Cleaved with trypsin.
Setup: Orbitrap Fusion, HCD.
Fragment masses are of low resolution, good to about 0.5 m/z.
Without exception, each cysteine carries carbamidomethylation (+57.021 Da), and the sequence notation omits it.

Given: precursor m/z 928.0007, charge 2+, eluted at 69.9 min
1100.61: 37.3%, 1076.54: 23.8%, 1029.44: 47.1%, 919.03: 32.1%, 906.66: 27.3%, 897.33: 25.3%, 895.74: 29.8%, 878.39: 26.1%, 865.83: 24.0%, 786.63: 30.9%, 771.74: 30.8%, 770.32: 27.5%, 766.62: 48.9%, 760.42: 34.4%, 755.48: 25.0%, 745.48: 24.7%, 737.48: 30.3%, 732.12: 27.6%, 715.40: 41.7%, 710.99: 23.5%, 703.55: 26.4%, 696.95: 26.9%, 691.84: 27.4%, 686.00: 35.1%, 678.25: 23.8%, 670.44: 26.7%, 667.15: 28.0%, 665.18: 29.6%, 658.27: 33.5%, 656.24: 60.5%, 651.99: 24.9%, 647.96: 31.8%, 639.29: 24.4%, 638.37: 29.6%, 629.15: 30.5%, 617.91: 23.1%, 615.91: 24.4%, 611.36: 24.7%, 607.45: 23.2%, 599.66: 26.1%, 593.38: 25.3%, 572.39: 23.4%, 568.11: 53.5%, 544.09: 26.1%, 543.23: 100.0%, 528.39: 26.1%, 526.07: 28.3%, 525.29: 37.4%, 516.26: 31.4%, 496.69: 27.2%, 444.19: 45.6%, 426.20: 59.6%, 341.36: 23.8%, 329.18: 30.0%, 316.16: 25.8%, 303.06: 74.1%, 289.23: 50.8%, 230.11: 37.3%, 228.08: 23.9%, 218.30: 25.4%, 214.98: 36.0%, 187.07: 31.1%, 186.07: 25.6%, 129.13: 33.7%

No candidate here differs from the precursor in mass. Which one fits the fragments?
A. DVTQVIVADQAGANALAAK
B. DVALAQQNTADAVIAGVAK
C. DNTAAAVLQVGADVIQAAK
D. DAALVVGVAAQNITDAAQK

Candidate A. Matched b and y ions stand at 14 for A, 3 for B, 7 for C and 1 for D.

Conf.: 99%
Peak identities: 218.30 y2, 289.23 y3, 658.27 y7, 715.40 y8, 786.63 y9, 1029.44 y11, 1100.61 y12, 770.32 y16 2+, 214.98 b2, 316.16 b3, 444.19 b4, 543.23 b5, 656.24 b6, 755.48 b7, 129.13 y1-H2O, 426.20 b4-H2O, 525.29 b5-H2O, 638.37 b6-H2O, 737.48 b7-H2O, 187.07 a2, 919.03 precursor-H2O 2+, 544.09 b5 13C